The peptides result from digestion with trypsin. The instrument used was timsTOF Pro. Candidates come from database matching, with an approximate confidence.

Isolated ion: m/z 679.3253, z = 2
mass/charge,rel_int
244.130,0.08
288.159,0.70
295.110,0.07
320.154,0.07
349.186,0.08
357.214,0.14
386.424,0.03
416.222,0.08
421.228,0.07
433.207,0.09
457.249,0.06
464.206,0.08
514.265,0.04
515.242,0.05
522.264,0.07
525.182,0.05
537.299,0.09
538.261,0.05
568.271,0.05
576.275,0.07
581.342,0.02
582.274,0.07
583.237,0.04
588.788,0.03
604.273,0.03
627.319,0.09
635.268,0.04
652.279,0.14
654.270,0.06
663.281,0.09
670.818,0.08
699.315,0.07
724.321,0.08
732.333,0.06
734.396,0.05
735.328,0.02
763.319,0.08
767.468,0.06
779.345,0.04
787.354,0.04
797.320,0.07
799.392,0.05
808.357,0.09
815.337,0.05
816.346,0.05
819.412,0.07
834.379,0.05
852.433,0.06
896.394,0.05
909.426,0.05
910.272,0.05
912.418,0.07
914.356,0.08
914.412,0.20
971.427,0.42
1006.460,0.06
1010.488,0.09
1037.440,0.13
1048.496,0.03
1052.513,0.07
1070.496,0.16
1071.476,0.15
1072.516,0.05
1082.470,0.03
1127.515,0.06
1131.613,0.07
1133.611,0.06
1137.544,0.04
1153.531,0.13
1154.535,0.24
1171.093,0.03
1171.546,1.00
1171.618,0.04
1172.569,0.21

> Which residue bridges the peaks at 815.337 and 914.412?
The gap is 99.075, which matches valine (V), residue mass 99.068.

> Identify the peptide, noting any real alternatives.
  YKGDGMYVGVTPA | 99%

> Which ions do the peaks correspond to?
| m/z | ion |
|---|---|
| 1171.546 | b11 |
| 288.159 | y3 |
| 971.427 | b9 |
| 914.412 | b8 |
| 1070.496 | b10 |
| 357.214 | internal VGVT |
| 652.279 | b6 |
| 1153.531 | b11-H2O |
| 349.186 | b3 |
| 670.818 | p-NH3++ |
| 464.206 | b4 |
| 797.320 | b7-H2O |
| 295.110 | internal MY |
| 819.412 | y8-H2O |
| 896.394 | b8-H2O |
| 815.337 | b7 |
| 588.788 | y12-H2O++ |

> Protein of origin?
Outer membrane protein beta-barrel domain-containing protein (SAMN05444388_101417, O30488), residues 131 to 143.

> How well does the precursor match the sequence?
Calculated m/z 679.3265 implies an error of -1.7 ppm.

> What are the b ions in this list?
b3, b4, b6, b7, b8, b9, b10 and b11.

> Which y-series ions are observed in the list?
y3.